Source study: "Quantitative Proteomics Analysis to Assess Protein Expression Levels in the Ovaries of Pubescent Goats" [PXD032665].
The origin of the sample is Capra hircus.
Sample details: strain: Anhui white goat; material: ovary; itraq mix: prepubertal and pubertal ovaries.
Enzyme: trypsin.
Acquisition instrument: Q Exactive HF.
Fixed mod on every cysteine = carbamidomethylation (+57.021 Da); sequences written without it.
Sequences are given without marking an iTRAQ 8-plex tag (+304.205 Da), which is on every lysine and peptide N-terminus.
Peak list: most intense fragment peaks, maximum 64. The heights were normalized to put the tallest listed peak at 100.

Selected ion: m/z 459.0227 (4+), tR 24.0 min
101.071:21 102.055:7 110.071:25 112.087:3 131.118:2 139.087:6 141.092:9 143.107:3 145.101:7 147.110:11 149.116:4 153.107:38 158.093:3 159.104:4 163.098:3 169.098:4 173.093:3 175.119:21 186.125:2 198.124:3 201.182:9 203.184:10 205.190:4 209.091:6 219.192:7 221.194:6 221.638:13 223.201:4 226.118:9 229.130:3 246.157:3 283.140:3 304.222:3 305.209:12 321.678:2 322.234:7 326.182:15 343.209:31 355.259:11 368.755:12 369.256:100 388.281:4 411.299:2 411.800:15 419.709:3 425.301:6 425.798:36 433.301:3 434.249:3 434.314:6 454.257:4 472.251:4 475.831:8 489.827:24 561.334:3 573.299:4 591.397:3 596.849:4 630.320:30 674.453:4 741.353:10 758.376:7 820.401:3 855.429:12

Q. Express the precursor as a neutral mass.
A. First m/z − 1.00728, then × 4: 1832.062 Da.

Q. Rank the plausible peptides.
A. KLQPQGTEPAR, secure, 99%

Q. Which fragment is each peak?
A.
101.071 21 imm Q
102.055 7 imm E
110.071 25 ?
112.087 3 imm R-NH3
131.118 2 ?
139.087 6 ?
141.092 9 ?
143.107 3 ?
145.101 7 ?
147.110 11 ?
149.116 4 ?
153.107 38 ?
158.093 3 y(1)-NH3
159.104 4 ?
163.098 3 ?
169.098 4 internal PA
173.093 3 ?
175.119 21 y(1)
186.125 2 ?
198.124 3 internal QP-CO
201.182 9 ?
203.184 10 ?
205.190 4 ?
209.091 6 ?
219.192 7 ?
221.194 6 ?
221.638 13 ?
223.201 4 ?
226.118 9 internal QP
229.130 3 y(2)-NH3
246.157 3 y(2)
283.140 3 internal PQG
304.222 3 ?
305.209 12 ?
321.678 2 ?
322.234 7 ?
326.182 15 y(3)-NH3
343.209 31 y(3)
355.259 11 ?
368.755 12 ?
369.256 100 b(1)++
388.281 4 ?
411.299 2 ?
411.800 15 ?
419.709 3 y(8)-NH3++
425.301 6 ?
425.798 36 b(2)++
433.301 3 ?
434.249 3 ?
434.314 6 ?
454.257 4 ?
472.251 4 y(4)
475.831 8 ?
489.827 24 b(3)++
561.334 3 ?
573.299 4 y(5)
591.397 3 ?
596.849 4 ?
630.320 30 y(6)
674.453 4 ?
741.353 10 y(7)-NH3
758.376 7 y(7)
820.401 3 ?
855.429 12 y(8)

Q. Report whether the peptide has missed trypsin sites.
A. The chain stayed uncut after K1, which makes 1.

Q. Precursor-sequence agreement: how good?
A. The error is -6.1 ppm, given a calculated m/z of 459.0255.